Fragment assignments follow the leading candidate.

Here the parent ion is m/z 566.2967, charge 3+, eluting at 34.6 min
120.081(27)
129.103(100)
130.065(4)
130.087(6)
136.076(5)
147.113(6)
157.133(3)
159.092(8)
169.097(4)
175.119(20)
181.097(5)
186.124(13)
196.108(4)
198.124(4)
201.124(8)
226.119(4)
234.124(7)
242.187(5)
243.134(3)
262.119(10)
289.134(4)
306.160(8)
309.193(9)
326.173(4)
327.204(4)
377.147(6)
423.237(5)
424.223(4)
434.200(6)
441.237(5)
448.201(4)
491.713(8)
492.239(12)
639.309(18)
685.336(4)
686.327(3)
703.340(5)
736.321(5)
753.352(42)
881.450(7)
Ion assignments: 175.12 y1 +R, 306.16 y2 +M, 492.24 y3 +W, 639.31 y4 +F, 753.35 y5 +N, 881.45 y6 +K, 327.20 b3 +[Formyl]-IGK, 703.34 b6 +NFD, 289.13 y2-NH3, 736.32 y5-NH3, 181.10 b2-H2O, 309.19 b3-H2O, 423.24 b4-H2O, 424.22 b4-NH3, 685.34 b6-H2O, 186.12 internal-GK, 234.12 internal-NF-CO, 242.19 internal-LK, 262.12 internal-NF, 377.15 internal-NFD, 448.20 internal-NFW, 120.08 imm(F), 159.09 imm(W)
Possible sequences:
  [Formyl]-IGKNFDLKNFWMR (85%)
Elemental formula: C79H117N21O19S
Calculated mass: 1695.8555 Da
Error: +7.5 ppm
Bond coverage: 8 of 12
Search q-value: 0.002
Protein: Alginate export domain-containing protein (NITMOv2_4425, A0A0K2GIM6)
Protein's organism: Nitrospira moscoviensis
Residues whose order the peaks leave open: I1-K3, N4-D6

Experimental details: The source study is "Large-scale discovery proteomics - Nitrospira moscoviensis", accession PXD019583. Sample source (organism): Nitrospira moscoviensis. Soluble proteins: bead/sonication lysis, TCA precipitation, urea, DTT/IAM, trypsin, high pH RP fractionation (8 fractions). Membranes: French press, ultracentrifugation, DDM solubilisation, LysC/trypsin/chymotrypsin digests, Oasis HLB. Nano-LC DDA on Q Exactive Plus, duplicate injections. Sample conditions: strain: M-1; genome: NZ_CP011801.1; material: cells; medium: NOB mineral salts medium with nitrite; setting: membrane bioreactor, steady state; extract: membrane protein fraction (DDM solubilised). Digested with trypsin.